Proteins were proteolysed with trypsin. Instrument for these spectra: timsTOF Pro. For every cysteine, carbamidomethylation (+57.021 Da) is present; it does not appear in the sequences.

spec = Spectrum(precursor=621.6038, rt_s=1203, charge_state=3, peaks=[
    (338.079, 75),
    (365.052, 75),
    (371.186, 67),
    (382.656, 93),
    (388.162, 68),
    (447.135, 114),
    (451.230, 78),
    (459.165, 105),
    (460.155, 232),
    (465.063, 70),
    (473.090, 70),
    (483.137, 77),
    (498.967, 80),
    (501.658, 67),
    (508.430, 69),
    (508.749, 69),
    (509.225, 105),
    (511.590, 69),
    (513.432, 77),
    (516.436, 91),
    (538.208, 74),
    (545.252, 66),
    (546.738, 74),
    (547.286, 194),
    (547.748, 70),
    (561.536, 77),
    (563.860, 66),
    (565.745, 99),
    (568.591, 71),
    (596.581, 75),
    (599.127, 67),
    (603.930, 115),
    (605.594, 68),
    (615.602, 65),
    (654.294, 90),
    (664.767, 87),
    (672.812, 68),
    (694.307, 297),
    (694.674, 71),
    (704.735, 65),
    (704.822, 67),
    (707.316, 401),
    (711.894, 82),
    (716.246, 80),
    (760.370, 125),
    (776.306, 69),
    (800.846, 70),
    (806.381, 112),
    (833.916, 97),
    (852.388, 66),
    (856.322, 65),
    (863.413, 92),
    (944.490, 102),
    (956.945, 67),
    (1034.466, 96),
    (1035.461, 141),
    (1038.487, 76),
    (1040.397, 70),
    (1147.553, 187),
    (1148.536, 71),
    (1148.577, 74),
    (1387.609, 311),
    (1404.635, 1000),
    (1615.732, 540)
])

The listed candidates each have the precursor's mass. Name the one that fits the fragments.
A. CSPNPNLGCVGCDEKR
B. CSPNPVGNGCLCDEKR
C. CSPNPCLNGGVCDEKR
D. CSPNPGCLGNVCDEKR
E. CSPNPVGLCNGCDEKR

C

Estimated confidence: 0.99
Peak labels: internal CLN 388.16, b4 459.17, y9-NH3 2+ 509.23, b5-H2O 538.21, y4 547.29, precursor-H2O 3+ 615.60, y11 2+ 654.29, y12-NH3 2+ 694.31, y5 707.32, b6 716.25, y6 806.38, y7 863.41, y9 1034.47, b10-NH3 1040.40, y10 1147.55, y12-NH3 1387.61, y12 1404.64, y14 1615.73